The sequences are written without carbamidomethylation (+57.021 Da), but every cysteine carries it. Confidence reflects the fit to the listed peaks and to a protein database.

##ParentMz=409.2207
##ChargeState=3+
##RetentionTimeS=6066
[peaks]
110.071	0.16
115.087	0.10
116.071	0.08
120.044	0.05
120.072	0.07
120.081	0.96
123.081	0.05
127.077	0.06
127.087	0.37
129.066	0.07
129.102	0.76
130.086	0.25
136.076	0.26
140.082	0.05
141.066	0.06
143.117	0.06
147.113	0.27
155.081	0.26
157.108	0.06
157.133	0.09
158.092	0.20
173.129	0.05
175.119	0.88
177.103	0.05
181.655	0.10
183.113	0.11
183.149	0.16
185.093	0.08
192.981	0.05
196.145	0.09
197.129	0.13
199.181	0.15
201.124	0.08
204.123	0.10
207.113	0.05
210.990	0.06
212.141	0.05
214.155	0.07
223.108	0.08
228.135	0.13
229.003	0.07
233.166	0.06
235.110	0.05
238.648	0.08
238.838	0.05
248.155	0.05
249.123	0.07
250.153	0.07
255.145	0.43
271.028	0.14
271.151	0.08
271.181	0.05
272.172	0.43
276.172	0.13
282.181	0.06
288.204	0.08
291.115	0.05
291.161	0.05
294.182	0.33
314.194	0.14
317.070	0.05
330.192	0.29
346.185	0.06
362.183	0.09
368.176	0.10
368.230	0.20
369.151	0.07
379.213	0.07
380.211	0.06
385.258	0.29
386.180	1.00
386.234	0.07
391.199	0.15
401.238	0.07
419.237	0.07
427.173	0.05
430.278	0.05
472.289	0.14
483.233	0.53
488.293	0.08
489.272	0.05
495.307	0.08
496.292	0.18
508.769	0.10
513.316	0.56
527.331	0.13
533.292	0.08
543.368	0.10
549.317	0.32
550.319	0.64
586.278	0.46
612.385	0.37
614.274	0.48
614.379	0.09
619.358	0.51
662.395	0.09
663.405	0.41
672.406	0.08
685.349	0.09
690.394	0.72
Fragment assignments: 175.119 is y1 +R | 272.172 is y2 +P | 385.258 is y3 +I | 513.316 is y4 +Q | 612.385 is y5 +V | 271.151 is b2 +RN | 386.180 is b3 +D | 483.233 is b4 +P | 614.274 is b5 +M | 157.108 is y1-H2O | 158.092 is y1-NH3 | 255.145 is y2-NH3 | 368.230 is y3-NH3 | 495.307 is y4-H2O | 496.292 is y4-NH3 | 369.151 is b3-NH3 | 586.278 is a5
Call: RNDPMVQIPR
Posterior probability: 99%
Bond coverage: 8 of 9; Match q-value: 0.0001; Species: Mycobacterium tuberculosis; Order not shown by the fragments: R1-N2

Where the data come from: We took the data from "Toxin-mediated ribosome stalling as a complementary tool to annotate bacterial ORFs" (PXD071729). The sample derives from Mycobacterium tuberculosis H37Rv. Proteins were cut into peptides with trypsin. The experiment used Orbitrap Eclipse as its mass spectrometer.